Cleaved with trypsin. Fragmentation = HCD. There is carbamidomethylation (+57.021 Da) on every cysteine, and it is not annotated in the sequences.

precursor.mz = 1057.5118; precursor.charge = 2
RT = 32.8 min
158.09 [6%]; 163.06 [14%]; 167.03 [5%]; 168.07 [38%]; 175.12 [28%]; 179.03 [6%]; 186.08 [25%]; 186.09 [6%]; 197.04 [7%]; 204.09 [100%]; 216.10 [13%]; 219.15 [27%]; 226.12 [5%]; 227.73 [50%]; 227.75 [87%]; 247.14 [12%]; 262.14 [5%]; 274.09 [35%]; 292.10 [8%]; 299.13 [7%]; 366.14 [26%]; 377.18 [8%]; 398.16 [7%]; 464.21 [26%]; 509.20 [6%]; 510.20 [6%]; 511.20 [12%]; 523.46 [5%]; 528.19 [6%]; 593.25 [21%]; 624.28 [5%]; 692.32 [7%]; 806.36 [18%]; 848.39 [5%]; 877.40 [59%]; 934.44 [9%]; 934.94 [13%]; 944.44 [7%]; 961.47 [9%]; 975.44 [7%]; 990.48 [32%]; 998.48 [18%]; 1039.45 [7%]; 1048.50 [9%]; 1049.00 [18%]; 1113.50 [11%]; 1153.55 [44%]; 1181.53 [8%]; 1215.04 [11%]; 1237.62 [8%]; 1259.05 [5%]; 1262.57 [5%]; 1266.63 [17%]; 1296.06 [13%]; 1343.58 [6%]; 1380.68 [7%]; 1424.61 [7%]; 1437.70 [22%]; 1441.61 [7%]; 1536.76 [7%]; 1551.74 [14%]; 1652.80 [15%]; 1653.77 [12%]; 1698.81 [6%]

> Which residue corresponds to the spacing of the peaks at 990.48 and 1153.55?
Here the gap is 163.07, a match for tyrosine (Y) with its residue mass of 163.06.

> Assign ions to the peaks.
175.12 is y1 +R, 377.18 is y3 +SD, 464.21 is y4 +S, 593.25 is y5 +E, 692.32 is y6 +V, 806.36 is y7 +N, 877.40 is y8 +A, 990.48 is y9 +I, 1153.55 is y10 +Y, 1266.63 is y11 +L, 1380.68 is y12 +N, 1437.70 is y13 +G, 1551.74 is y14 +N, 1652.80 is y15 +T, 934.44 is y17(2+) +SQ, 247.14 is b2 +FV, 848.39 is b8, 961.47 is b9 +L, 1237.62 is b11 +YI, 158.09 is y1-NH3, 944.44 is b9-NH3, 219.15 is a2, 1048.50 is precursor-H2O(2+), 1049.00 is precursor-NH3(2+), 186.09 is int AN, 216.10 is int SQ, 934.94 is y17(2+) iso1

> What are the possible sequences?
FVSQTNGNLYIANVESSDR (very strong)

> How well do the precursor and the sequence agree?
From the calculated m/z, 1057.5111, an error of +0.7 ppm follows.

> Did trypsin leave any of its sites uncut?
Zero.

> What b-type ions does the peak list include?
b2, b8, b9 and b11.

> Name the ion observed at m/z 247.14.
m/z 247.14, ion b2, the first 2 residues (FV), charge 1+.